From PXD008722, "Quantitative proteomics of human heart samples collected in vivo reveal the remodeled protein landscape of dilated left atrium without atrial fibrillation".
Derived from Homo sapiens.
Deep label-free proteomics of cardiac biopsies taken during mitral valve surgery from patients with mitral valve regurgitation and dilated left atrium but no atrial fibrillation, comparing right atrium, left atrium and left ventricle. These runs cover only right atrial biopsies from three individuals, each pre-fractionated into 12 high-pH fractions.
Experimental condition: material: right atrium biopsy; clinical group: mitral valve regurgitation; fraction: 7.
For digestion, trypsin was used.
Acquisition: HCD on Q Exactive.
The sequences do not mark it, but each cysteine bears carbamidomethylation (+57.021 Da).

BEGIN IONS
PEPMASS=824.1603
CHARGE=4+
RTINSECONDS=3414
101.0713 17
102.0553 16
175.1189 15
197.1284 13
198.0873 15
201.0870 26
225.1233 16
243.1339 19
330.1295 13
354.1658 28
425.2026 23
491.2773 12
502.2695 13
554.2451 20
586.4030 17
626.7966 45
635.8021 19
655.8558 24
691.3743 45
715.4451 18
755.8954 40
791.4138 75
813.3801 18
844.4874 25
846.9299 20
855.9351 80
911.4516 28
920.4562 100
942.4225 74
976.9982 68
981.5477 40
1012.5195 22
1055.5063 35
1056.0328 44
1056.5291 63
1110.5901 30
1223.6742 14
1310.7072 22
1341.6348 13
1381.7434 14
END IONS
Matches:
#1 [-17.0265]-QLEAEKMELQSALEEAEASLEHEEGKILR (prob. 0.99)
Mass error: -0.4 ppm
Backbone bonds with an ion: 23 of 28
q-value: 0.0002
Protein: Myosin-7 (MYH7, P12883)
Position in protein: 1532-1560
Organism: Homo sapiens
Residues whose order the peaks leave open: Q1-L2, K6-M7, G25-L28
Fragment assignments:
y1	175.1189
y5	586.4030
y6	715.4451
y7	844.4874
y8	981.5477
y8^2	491.2773
y9	1110.5901
y10	1223.6742
y11	1310.7072
y11^2	655.8558
y12	1381.7434
y12^2	691.3743
y13^2	755.8954
y14^2	791.4138
y15^2	855.9351
y16^2	920.4562
y17^2	976.9982
y18^2	1012.5195
y19^2	1056.0328
b2	225.1233
b3	354.1658
b4	425.2026
b5	554.2451
b7	813.3801
b8	942.4225
b9	1055.5063
b11^2	635.8021
b12	1341.6348
y15-18^2	846.9299
y16-18^2	911.4516
b11-18^2	626.7966
a2	197.1284
internal-EA	201.0870
internal-LE	243.1339
internal-EAE	330.1295
internal-KMEL	502.2695
imm. Q	101.0713
imm. E	102.0553
y19^2 isotope	1056.5291